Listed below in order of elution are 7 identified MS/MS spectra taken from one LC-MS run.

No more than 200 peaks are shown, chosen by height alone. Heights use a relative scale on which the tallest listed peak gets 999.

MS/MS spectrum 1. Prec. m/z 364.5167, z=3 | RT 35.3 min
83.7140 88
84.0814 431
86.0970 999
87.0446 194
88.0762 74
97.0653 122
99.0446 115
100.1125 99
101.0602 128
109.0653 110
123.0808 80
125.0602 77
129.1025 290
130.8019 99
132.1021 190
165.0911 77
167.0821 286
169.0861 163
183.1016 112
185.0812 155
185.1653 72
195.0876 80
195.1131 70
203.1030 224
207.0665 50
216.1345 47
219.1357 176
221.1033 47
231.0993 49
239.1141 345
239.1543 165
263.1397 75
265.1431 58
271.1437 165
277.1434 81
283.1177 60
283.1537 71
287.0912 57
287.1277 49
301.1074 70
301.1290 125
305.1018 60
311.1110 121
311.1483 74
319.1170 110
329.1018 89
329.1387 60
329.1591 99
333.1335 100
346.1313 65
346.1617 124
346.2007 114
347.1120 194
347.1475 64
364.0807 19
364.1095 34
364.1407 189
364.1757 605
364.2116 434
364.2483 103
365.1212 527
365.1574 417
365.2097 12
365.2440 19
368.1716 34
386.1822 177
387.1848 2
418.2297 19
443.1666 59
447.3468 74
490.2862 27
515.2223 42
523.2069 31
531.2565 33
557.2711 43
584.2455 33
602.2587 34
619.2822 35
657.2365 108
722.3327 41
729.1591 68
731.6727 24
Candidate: THFESKTEL
P(correct): 99%
Alternatives: nothing close
PTMs: none; Precursor error: -1.1 ppm; Observed mass: 1090.528 Da
Fragment assignments: 84.08 [imm K-NH3]; 86.10 [imm L/I]; 132.10 [y1]; 221.10 [b2-H2O]; 239.11 [b2]; 368.17 [b3-H2O]; 386.18 [b3]; 387.18 [b3 13C]; 490.29 [y4]; 515.22 [b4]; 584.25 [b5-H2O]; 602.26 [b5]

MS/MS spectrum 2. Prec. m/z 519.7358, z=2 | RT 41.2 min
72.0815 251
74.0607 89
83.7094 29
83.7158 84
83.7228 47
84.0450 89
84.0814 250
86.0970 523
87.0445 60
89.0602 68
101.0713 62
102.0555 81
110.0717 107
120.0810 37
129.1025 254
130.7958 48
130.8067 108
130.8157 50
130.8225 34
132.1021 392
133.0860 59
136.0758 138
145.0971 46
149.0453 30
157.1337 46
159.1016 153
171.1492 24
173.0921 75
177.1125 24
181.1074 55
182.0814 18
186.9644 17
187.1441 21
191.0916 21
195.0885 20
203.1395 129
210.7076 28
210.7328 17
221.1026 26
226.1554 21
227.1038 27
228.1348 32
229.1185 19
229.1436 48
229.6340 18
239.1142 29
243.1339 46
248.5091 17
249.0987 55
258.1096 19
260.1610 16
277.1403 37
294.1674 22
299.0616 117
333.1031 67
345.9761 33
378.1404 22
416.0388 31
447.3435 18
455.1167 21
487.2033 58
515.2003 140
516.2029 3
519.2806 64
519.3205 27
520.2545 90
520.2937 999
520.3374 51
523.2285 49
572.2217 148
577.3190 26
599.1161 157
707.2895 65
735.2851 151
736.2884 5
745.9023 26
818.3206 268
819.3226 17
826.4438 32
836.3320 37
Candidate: (-17.03)-QHEHGYTAL
P(correct): 99%
Alternatives: nothing close
PTMs: cyclisation to pyroglutamate on the N-terminus; Precursor error: +0.4 ppm; Observed mass: 1037.457 Da
Fragment assignments: 74.06 [imm T]; 84.05 [a1]; 86.10 [imm L/I]; 101.07 [imm Q]; 102.06 [imm E]; 110.07 [imm H]; 132.10 [y1]; 136.08 [imm Y]; 145.10 [int(TA-CO)]; 173.09 [int(TA)]; 195.09 [int(HG)]; 203.14 [y2]; 221.10 [a2]; 249.10 [b2]; 378.14 [b3]; 487.20 [a4]; 515.20 [b4]; 516.20 [b4 13C]; 572.22 [b5]; 707.29 [a6]; 735.29 [b6]; 736.29 [b6 13C]; 818.32 [b7-H2O]; 819.32 [b7-H2O 13C]; 836.33 [b7]

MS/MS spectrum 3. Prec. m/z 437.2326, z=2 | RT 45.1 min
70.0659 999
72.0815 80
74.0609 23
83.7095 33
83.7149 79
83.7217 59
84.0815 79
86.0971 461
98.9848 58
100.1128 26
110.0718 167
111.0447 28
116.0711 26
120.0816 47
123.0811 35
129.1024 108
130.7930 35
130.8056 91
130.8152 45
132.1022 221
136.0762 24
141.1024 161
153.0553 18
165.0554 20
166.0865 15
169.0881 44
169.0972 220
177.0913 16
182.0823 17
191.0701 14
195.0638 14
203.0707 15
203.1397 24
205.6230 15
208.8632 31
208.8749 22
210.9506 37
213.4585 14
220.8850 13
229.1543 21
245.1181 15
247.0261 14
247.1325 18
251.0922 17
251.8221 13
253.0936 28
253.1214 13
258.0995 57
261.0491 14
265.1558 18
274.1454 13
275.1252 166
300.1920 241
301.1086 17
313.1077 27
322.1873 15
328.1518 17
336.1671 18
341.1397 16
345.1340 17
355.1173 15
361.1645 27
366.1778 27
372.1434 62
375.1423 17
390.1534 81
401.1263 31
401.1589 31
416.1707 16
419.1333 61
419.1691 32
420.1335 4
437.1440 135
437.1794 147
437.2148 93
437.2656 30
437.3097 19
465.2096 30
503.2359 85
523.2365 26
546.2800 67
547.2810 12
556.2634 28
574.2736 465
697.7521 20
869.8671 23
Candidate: HHDLAPAL
P(correct): 99%
Alternatives: nothing close
PTMs: none; Precursor error: +0.2 ppm; Observed mass: 872.451 Da
Fragment assignments: 70.07 [imm P]; 86.10 [imm L/I]; 110.07 [imm H]; 132.10 [y1]; 141.10 [int(AP-CO)]; 169.10 [int(AP)]; 203.14 [y2]; 247.13 [a2]; 253.09 [int(HD)]; 275.13 [b2]; 300.19 [y3]; 336.17 [b6++]; 366.18 [int(HDL)]; 372.14 [b3-H2O]; 390.15 [b3]; 437.21 [int(HDLA)]; 503.24 [b4]; 546.28 [a5]; 547.28 [a5 13C]; 556.26 [b5-H2O]; 574.27 [b5]

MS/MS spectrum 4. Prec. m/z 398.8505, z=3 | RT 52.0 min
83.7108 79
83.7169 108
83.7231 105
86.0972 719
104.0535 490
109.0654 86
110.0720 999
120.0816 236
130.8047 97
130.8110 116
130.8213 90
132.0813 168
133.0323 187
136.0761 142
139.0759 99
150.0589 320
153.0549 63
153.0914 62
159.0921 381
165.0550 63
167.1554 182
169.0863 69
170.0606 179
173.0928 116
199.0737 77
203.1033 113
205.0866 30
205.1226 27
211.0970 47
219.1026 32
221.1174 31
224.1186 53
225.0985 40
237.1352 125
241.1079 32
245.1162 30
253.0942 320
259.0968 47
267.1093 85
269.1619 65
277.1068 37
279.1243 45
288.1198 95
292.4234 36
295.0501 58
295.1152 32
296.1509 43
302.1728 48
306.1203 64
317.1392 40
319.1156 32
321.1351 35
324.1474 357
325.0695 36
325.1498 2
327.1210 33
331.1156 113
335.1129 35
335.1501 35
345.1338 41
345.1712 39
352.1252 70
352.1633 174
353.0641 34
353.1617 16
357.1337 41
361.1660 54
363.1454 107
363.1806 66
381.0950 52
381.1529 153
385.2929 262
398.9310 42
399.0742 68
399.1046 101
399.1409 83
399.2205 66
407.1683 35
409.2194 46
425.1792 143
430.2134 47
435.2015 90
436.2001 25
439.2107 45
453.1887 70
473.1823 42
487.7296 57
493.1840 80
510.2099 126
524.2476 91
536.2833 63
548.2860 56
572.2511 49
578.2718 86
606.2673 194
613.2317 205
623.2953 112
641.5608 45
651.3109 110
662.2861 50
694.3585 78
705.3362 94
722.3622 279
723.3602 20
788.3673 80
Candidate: WHEGIVHDAM
P(correct): 99%
Alternatives: nothing close
PTMs: none; Precursor error: +0.7 ppm; Observed mass: 1193.530 Da
Fragment assignments: 86.10 [imm L/I]; 104.05 [imm M]; 110.07 [imm H]; 150.06 [y1]; 159.09 [imm W]; 296.15 [a2]; 324.15 [b2]; 325.15 [b2 13C]; 352.16 [int(VHD)]; 430.21 [b7++]; 453.19 [b3]; 473.18 [y4]; 487.73 [b8++]; 510.21 [b4]; 572.25 [y5]; 623.30 [b5]; 722.36 [b6]; 723.36 [b6 13C]

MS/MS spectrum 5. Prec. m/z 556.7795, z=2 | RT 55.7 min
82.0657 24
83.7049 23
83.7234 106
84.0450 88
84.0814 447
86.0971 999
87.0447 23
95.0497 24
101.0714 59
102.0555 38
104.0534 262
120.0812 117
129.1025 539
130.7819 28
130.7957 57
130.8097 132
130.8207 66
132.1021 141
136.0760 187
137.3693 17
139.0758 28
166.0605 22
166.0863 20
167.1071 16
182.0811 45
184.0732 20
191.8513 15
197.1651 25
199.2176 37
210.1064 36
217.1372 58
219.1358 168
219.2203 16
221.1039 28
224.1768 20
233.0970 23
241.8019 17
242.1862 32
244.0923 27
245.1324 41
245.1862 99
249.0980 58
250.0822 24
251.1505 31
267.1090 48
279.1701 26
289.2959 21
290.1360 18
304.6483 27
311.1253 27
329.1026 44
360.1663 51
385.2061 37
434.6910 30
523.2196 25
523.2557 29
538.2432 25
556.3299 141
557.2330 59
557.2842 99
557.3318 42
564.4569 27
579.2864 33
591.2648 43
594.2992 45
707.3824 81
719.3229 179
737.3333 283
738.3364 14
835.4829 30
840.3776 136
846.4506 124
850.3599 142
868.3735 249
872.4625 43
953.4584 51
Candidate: EHDRAQMLL
P(correct): 99%
Alternatives: nothing close
PTMs: none; Precursor error: +0.0 ppm; Observed mass: 1111.544 Da
Fragment assignments: 84.05 [imm E-H2O]; 86.10 [imm L/I]; 101.07 [imm Q]; 102.06 [a1]; 104.05 [imm M]; 132.10 [y1]; 217.14 [int(ML-CO)]; 245.13 [int(ML)]; 245.19 [y2]; 249.10 [b2-H2O]; 267.11 [b2]; 360.17 [b6-H2O++]; 434.69 [b7++]; 591.26 [b5-H2O]; 719.32 [b6-H2O]; 737.33 [b6]; 738.34 [b6 13C]; 840.38 [a7]; 846.45 [y7]; 850.36 [b7-H2O]; 868.37 [b7]

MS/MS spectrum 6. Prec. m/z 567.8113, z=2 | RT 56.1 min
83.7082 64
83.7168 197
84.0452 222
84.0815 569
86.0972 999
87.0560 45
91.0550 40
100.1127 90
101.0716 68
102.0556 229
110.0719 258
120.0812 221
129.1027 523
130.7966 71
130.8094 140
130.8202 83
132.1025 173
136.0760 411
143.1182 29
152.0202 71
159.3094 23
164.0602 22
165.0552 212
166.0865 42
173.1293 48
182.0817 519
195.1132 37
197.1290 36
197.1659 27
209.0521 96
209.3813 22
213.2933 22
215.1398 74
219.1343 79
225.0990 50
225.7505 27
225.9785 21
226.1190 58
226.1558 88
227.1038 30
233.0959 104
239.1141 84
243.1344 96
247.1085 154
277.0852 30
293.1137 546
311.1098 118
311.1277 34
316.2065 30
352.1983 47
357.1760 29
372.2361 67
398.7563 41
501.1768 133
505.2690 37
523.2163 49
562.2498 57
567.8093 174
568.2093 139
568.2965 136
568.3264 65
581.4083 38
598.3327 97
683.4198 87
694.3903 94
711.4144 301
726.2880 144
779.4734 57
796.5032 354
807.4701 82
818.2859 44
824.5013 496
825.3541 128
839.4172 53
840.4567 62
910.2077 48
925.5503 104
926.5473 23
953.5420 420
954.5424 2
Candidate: KSRPELLEY
P(correct): 99%
Alternatives: nothing close
PTMs: none; Precursor error: -0.0 ppm; Observed mass: 1133.608 Da
Fragment assignments: 84.05 [imm E-H2O]; 84.08 [imm K-NH3]; 86.10 [imm L/I]; 102.06 [imm E]; 136.08 [imm Y]; 182.08 [y1]; 293.11 [y2-H2O]; 311.13 [y2]; 372.24 [b3]; 567.81 [parent++]; 598.33 [b5]; 683.42 [a6]; 694.39 [b6-NH3]; 711.41 [b6]; 796.50 [a7]; 807.47 [b7-NH3]; 824.50 [b7]; 925.55 [a8]; 926.55 [a8 13C]; 953.54 [b8]; 954.54 [b8 13C]

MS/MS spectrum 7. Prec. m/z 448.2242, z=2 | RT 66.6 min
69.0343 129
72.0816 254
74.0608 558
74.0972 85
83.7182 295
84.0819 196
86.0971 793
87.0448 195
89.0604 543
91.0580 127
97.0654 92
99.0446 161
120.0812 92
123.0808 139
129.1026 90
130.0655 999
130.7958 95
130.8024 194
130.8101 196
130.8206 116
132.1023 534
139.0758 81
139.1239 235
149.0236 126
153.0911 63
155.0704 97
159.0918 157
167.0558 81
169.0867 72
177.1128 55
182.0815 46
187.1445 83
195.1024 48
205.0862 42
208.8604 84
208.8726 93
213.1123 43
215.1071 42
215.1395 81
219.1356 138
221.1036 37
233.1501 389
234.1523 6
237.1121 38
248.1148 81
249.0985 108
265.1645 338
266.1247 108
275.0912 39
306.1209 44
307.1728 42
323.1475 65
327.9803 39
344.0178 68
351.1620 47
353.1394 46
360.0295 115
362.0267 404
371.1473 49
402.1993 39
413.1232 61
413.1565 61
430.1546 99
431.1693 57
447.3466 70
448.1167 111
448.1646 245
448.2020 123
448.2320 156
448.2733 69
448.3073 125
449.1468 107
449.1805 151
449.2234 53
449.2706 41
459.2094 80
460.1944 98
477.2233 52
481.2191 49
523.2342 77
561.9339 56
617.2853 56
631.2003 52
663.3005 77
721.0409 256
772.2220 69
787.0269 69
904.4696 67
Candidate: QHGPGWTL
P(correct): 99%
Alternatives: nothing close
PTMs: none; Precursor error: -1.1 ppm; Observed mass: 894.434 Da
Fragment assignments: 74.06 [imm T]; 86.10 [imm L/I]; 132.10 [y1]; 159.09 [imm W]; 215.14 [y2-H2O]; 233.15 [y2]; 234.15 [y2 13C]; 248.11 [b2-H2O]; 249.10 [b2-NH3]; 266.12 [b2]; 306.12 [b3-NH3]; 323.15 [b3]; 449.22 [a5]; 459.21 [b5-H2O]; 460.19 [b5-NH3]; 477.22 [b5]; 663.30 [b6]

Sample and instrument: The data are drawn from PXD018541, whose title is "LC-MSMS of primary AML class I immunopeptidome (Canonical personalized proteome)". The sample originates from Homo sapiens. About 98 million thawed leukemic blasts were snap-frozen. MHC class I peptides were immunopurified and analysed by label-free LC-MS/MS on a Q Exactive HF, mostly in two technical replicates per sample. The sample: material: leukemic blasts; clinical group: acute myeloid leukemia; extract: MHC class I peptides. These peptides were analyzed without prior protease digestion. The mass spectrometer was Q Exactive HF.